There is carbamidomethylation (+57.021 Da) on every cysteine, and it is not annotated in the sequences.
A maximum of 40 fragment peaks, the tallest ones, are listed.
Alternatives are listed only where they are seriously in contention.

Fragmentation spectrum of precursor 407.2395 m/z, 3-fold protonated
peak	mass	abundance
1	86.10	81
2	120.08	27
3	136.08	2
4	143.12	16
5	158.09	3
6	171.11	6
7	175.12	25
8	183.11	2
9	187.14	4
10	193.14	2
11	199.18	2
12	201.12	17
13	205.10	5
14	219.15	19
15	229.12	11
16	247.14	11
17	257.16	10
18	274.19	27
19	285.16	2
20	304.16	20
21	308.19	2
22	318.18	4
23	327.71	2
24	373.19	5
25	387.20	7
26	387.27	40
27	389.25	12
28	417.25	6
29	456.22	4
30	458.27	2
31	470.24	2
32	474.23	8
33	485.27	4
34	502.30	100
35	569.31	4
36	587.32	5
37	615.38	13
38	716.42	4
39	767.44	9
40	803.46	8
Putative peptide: VFGISTLDIVR
P(correct): 99%
Modifications: none
Calculated monoisotopic mass: 1218.6972 Da
Error: -0.5 ppm
From protein: Malate dehydrogenase, mitochondrial (PSYICH_LOCUS1346, A0A9P0CJV0)
Precursor neutral mass: 1218.697 Da
Residues whose order the peaks leave open: V1-F2
What each peak is: y4+ (502.30), immonium L/I (86.10), y3+ (387.27), y2+ (274.19), immonium F (120.08), y1+ (175.12), b3+ (304.16), a2+ (219.15), int(IS) (201.12), int(GI-CO) (143.12), y5+ (615.38), b2+ (247.14), int(LD) (229.12), y2-NH3+ (257.16), y7+ (803.46), int(GI) (171.11), int(FG) (205.10), b6-H2O+ (587.32), y4-NH3+ (485.27), int(FGI) (318.18), y6+ (716.42), y1-NH3+ (158.09), y5++ (308.19), int(IS-H2O) (183.11)

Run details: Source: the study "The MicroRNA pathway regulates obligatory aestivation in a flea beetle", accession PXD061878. organism=Psylliodes chrysocephalus. Digested with trypsin. The fragmentation method was HCD, and the measurements were made on Q Exactive.